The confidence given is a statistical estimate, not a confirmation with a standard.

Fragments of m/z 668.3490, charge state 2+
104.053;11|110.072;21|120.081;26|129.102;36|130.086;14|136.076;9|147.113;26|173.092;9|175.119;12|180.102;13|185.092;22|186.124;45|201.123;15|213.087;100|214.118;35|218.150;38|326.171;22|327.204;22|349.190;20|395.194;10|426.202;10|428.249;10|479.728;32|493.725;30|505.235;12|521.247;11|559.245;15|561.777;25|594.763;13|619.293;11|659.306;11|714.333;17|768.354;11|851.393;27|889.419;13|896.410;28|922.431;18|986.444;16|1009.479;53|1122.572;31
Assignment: NVLIQESETFR (confident, 99%)
Mods: none; Elemental formula: C58H94N16O20; Theoretical neutral mass: 1334.6830 Da; Error: +0.3 ppm; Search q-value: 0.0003; Source protein: Liprin-alpha-2 (PPFIA2, O75334); Observed mass: 1334.683 Da
Matched peaks:
y8	1009.479
a2	186.124
b2	214.118
y9	1122.572
y7	896.410
imm F	120.081
b3	327.204
y1	175.119
y6	768.354

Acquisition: The sample derives from Homo sapiens. Tissue lysed in 5% SDS, S-Trap digestion with trypsin, nanoUPLC C18 (T3 HSS) 150 min gradient, Q Exactive HFX, data-dependent acquisition Top20. Enzyme used for proteolysis: trypsin. Fragmentation method: HCD.